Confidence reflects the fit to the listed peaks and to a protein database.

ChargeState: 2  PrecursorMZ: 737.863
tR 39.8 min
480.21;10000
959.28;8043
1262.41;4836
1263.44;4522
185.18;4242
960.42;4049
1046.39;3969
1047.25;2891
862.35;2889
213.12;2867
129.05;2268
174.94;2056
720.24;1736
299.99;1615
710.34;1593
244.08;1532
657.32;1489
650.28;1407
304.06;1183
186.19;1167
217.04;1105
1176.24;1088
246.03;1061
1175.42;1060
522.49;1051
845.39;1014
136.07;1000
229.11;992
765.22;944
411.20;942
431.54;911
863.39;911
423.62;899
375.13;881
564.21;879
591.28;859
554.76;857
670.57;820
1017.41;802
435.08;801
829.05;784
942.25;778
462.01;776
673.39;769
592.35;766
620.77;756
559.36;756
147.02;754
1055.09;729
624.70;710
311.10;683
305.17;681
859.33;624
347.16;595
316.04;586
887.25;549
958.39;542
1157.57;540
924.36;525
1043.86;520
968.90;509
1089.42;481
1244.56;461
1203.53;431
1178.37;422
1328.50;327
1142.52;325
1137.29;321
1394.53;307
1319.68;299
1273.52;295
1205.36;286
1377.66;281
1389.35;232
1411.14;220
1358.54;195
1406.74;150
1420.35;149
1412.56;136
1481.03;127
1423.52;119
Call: VISESPPDQFEAR
Assignment confidence: 99%
Modified residues: none
Molecular formula: C64H99N17O23
Bonds covered: 10 of 12
Precursor neutral mass: 1473.711 Da
Marked peaks: 174.94 [y1], 246.03 [y2], 375.13 [y3], 650.28 [y5], 765.22 [y6], 862.35 [y7], 431.54 [y7^2], 959.28 [y8], 480.21 [y8^2], 1046.39 [y9], 1175.42 [y10], 1262.41 [y11], 213.12 [b2], 299.99 [b3], 710.34 [b7], 229.11 [y2-NH3], 845.39 [y7-NH3], 942.25 [y8-NH3], 1157.57 [y10-H2O], 1244.56 [y11-H2O], 1358.54 [y12-NH3], 411.20 [b4-H2O], 185.18 [a2], 863.39 [y7 13C], 960.42 [y8 13C], 1047.25 [y9 13C], 1263.44 [y11 13C]

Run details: Taxonomy: Xenopus laevis. Sample conditions: material: egg extract; extract: biotinylated H3.3 N-terminal tail peptide pull-down, streptavidin beads. The peptides come from proteins digested with trypsin. How were the spectra acquired? On Orbitrap Fusion, using HCD. MS2 resolution: low (0.5 m/z tolerance).